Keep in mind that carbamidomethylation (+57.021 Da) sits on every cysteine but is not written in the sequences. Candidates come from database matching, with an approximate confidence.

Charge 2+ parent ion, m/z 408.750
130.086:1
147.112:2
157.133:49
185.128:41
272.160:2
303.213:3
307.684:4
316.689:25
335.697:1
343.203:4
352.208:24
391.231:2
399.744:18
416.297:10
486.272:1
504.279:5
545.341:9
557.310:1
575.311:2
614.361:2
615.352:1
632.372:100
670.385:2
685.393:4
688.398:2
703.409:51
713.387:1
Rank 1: LASELRK - 0.99
PTMs: none
Explained intensity: 96%
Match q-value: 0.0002
Protein: Pre-mRNA-splicing factor ATP-dependent RNA helicase-like protein cdc28 (cdc28, Q10752)
Location: 231-237
Species: Schizosaccharomyces pombe
Precursor neutral mass: 815.485 Da
Order not fixed by the main ion series: none
Explained peaks: 130.086 is y1-NH3 | 147.112 is y1 | 157.133 is a2 | 185.128 is b2 | 272.160 is b3 | 303.213 is y2 | 307.684 is y5-H2O^2 | 316.689 is y5^2 | 335.697 is b6^2 | 343.203 is y6-H2O^2 | 352.208 is y6^2 | 399.744 is precursor-H2O^2 | 416.297 is y3 | 545.341 is y4 | 614.361 is y5-H2O | 632.372 is y5 | 670.385 is b6 | 685.393 is y6-H2O | 703.409 is y6

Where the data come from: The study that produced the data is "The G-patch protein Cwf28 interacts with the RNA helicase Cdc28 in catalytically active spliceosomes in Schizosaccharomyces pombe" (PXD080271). Source organism: Schizosaccharomyces pombe. Sample conditions: strain: h- cwf28-TAP::KanMX4; genotype: Cwf28 C-terminally TAP-tagged; material: tandem affinity purification eluate from cells; treatment: bait: Cwf28-TAP; medium: YE + 5S, 32 °C; extract: tandem affinity purification, tryptic digest. The proteins had been digested by trypsin. These are HCD spectra acquired on LTQ Orbitrap Elite.